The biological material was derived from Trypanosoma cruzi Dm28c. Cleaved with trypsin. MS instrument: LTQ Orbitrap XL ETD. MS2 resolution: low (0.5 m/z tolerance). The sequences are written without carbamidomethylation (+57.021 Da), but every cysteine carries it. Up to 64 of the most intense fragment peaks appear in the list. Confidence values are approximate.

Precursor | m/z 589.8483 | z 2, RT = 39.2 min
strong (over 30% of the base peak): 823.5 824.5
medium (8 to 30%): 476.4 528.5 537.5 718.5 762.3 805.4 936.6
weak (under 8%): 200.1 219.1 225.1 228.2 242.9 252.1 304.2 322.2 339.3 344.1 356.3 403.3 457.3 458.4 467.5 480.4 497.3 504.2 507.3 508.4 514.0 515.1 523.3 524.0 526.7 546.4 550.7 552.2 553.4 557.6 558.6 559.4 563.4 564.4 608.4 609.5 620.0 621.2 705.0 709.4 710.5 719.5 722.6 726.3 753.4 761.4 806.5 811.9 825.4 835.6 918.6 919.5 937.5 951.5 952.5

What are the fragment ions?
- 200.1: a(2)
- 225.1: y(2)-H2O
- 228.2: b(2)
- 339.3: b(3)-NH3
- 344.1: y(3)
- 356.3: b(3)
- 457.3: y(4)
- 476.4: y(9)²⁺
- 528.5: b(10)-H2O²⁺
- 537.5: b(10)²⁺
- 609.5: b(6)
- 722.6: b(7)
- 805.4: y(8)-H2O
- 806.5: y(8)-H2O iso1
- 823.5: y(8)
- 824.5: y(8) iso1
- 835.6: b(8)
- 918.6: b(9)-H2O
- 936.6: b(9)
- 937.5: b(9) iso1
- 951.5: y(9)
- 952.5: y(9) iso1

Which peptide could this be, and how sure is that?
#1 NLKPGVLLTHS (prob. 99%)